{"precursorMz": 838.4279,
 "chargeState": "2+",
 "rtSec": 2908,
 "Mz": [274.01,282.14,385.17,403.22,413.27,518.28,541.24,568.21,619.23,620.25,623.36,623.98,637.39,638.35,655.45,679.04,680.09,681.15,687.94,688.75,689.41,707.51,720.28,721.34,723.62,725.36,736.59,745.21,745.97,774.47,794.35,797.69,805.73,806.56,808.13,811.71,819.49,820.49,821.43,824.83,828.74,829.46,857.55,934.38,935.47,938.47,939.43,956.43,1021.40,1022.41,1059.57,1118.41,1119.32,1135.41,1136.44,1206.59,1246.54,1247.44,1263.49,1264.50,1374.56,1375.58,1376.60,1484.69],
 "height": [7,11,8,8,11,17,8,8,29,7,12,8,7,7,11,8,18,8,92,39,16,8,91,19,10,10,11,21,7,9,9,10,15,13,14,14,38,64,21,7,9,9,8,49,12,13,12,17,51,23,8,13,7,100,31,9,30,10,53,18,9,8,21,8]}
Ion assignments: 274.01 y2 +VR; 403.22 y3 +E; 518.28 y4 +D; 619.23 y5 +T; 720.28 y6 +T; 819.49 y7 +V; 934.38 y8 +D; 1021.40 y9 +S; 1135.41 y10 +N; 568.21 y10++; 1263.49 y11 +Q; 1376.60 y12 +L; 745.21 y13++ +I; 413.27 b4; 541.24 b5 +Q; 655.45 b6 +N; 857.55 b8 +SD; 956.43 b9 +V; 1118.41 y10-NH3; 623.36 y11-H2O++; 282.14 b3-H2O; 637.39 b6-H2O; 638.35 b6-NH3; 725.36 b7-NH3; 938.47 b9-H2O; 1484.69 b14-NH3; 1374.56 a13; 385.17 a4 or y3-H2O; 829.46 precursor-H2O++; 620.25 y5 isotope; 721.34 y6 isotope; 935.47 y8 isotope; 1022.41 y9 isotope; 1119.32 y10-NH3 isotope; 1136.44 y10 isotope; 1264.50 y11 isotope
Candidate peptides:
#1 VSILQNSDVTTDEVR - very high
Modified residues: none | Molecular formula: C69H118N20O28 | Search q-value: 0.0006 | Observed mass: 1674.841 Da

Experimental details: The digesting enzyme was trypsin. Instrument: LTQ Orbitrap Velos; fragmentation: CID. MS2 resolution: low (0.5 m/z tolerance).